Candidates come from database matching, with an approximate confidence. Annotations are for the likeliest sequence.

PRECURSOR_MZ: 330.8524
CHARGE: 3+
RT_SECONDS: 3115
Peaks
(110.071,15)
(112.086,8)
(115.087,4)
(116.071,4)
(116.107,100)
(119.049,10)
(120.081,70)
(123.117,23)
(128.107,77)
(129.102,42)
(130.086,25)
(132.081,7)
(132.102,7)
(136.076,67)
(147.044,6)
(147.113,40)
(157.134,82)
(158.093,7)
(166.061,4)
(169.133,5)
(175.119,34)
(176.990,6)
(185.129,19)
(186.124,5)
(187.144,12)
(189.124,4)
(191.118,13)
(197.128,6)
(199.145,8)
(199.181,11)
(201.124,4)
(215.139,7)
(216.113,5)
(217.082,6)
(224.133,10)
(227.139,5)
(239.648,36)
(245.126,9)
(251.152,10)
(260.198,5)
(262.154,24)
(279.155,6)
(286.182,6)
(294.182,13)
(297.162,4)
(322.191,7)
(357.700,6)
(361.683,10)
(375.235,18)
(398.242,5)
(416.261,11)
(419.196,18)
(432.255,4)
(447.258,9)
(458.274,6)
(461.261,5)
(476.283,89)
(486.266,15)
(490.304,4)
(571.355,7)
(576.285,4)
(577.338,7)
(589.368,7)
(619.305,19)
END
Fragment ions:
  147.113 y1
  294.182 y2
  197.128 y3 2+
  490.304 y4
  577.338 y5
  357.700 y6 2+
  129.102 y1-H2O
  130.086 y1-NH3
  110.071 imm. H
  120.081 imm. F
  136.076 imm. Y
Match: YLHSPVFK (0.99)
Calculated monoisotopic mass: 989.5335 Da
Error: +1.9 ppm
Matched intensity: 26%
Protein match: GB1/RHD3-type G domain-containing protein (101742225, A0A8R1WMJ9)
Stretches of unproven order: Y1-L2

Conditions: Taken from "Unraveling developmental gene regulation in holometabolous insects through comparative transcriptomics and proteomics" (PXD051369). The specimen is from Bombyx mori. The sample: material: whole animal; time: egg, freshly laid (white); stage: egg. The peptides result from digestion with trypsin. Precursors were fragmented using HCD; instrument: Orbitrap Exploris 480.